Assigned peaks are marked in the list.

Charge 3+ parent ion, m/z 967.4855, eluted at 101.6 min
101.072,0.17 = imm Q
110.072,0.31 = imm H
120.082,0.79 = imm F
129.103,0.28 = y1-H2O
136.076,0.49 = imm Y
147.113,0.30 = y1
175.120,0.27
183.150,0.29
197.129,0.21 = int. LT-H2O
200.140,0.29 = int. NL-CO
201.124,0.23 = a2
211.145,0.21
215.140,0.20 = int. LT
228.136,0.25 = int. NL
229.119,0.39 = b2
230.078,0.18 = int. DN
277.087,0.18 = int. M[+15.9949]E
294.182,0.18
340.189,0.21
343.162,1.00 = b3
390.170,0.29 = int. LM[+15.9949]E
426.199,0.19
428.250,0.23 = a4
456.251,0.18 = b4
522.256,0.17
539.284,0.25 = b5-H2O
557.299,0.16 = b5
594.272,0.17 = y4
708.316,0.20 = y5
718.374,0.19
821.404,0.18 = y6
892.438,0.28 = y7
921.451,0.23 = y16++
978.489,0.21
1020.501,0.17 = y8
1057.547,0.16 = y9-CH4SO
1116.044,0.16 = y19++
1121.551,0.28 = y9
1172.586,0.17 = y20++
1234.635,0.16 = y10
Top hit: LDNLTLM[+15.9949]EINTSGTFLTQALNHM[+15.9949]YK
P(correct): 99%
Modified residues: oxidation on M7 and oxidation on M23 | Calculated mass: 2899.4096 Da | Mass error: +8.6 ppm | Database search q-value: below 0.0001 | Precursor neutral mass: 2899.435 Da

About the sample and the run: The analysed material came from Homo sapiens. The sample: strain: U-2 OS; material: cells. Digestion protease: trypsin. The fragmentation method was HCD, and the measurements were made on Q Exactive HF.